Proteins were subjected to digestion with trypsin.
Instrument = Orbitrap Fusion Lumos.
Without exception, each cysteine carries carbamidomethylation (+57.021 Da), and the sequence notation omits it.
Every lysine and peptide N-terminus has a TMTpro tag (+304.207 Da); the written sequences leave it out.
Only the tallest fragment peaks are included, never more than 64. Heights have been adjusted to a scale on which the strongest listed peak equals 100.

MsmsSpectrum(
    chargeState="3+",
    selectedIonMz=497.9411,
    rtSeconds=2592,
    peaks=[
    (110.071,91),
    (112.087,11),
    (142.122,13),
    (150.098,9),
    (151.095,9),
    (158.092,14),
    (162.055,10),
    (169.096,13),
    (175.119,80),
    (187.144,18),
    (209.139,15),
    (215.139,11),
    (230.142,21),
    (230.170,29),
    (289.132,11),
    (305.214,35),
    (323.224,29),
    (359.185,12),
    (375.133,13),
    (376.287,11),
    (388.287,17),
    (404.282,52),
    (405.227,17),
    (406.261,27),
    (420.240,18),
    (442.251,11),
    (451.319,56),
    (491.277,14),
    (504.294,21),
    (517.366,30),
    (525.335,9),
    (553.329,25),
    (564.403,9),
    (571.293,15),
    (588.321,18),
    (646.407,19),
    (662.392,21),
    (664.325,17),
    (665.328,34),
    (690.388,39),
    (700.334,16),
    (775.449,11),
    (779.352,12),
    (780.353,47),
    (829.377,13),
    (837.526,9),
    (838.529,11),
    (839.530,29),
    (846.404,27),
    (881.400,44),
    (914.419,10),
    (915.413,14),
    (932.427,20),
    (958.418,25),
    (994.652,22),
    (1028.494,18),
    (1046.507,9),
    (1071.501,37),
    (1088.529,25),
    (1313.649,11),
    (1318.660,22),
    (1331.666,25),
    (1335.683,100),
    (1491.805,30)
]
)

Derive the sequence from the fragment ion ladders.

A neutral mass of 1490.801 Da follows from the precursor at m/z 497.9411 with charge 3+.

y series | from C-terminus | start H2O + H+ (19.018):
y1 175.119: +156.101 = R
y(n) 588.321: +413.202 = a stretch of undetermined residues
y(n) 846.404: +258.083 = a mass that would fit E + E
y(n) 1088.529: +242.125 = perhaps E + L/I (order unknown)
Delta (MH+ - last y): 403.28 = V with the terminal +304.21

b ions: N-terminus first, starting mass one proton (1.007):
b1 404.282: +403.275 = V with the terminal +304.21
b2 517.366: +113.084 = L/I
b3 646.407: +129.041 = E
b4 775.449: +129.042 = E

The complement of y 588.321 lies 129.05 from b 775.449: E

That gives VLEEE{413.202}R; these steps do not settle the rest. L is written for L/I.

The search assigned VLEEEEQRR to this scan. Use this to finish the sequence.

413.202 Da is EQR, whose residues add up to 413.202.
Whole peptide: calculated 1490.801 Da, measured 1490.801.

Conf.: almost certain, 99%
Fragment matches: 112.087 (R-NH3 immonium), 158.092 (y1-NH3), 175.119 (y1), 230.142 (y3 2+), 305.214 (tag ion), 359.185 (y5 2+), 376.287 (a1), 404.282 (b1), 442.251 (y3-NH3), 517.366 (b2), 571.293 (y4-NH3), 588.321 (y4), 646.407 (b3), 700.334 (y5-NH3), 775.449 (b4), 829.377 (y6-NH3), 846.404 (y6), 958.418 (y7-NH3), 1071.501 (y8-NH3), 1088.529 (y8), 1491.805 (precursor)